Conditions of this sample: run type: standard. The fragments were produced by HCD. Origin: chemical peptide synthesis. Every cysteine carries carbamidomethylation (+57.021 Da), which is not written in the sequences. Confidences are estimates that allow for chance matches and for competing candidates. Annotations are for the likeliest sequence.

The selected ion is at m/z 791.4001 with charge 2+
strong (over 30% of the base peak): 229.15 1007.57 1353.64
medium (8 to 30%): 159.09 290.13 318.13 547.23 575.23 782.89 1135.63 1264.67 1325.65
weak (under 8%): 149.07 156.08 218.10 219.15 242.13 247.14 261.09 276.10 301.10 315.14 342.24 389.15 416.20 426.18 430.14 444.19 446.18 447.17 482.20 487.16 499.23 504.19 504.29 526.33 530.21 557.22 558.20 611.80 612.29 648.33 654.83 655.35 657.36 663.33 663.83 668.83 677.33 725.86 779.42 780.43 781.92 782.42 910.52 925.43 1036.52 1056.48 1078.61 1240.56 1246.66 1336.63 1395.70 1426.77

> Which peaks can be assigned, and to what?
{"y2 +PL": 229.15, "y3 +L": 342.24, "y5 +PS": 526.33, "y8 +PRM": 910.52, "y9 +P": 1007.57, "y9 2+": 504.29, "y10 +A": 1078.61, "y11 +G": 1135.63, "y12 +E": 1264.67, "y13 +M": 1395.70, "b2 +WM": 318.13, "b3 +E": 447.17, "b4 +G": 504.19, "b5 +A": 575.23, "b8 +PPR": 925.43, "b9 +M": 1056.48, "b11 +PS": 1240.56, "b12 +L": 1353.64, "b12 2+": 677.33, "b13 2+ +P": 725.86, "y12-H2O": 1246.66, "b5-H2O": 557.22, "b12-NH3": 1336.63, "a2": 290.13, "a5": 547.23, "a12": 1325.65, "prec-NH3 2+": 782.89, "internal ME": 261.09, "internal MEGA": 389.15, "W immonium": 159.09}

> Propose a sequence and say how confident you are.
WMEGAPPRMPSLPL - 0.99

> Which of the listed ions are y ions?
y2, y3, y5, y8, y9, y10, y11, y12 and y13.

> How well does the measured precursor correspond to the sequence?
The theoretical value, m/z 791.3994, yields a relative error of +0.8 ppm.

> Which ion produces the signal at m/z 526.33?
At m/z 526.33 the ion is y5, which denotes the last 5 residues (PSLPL), charge 1+.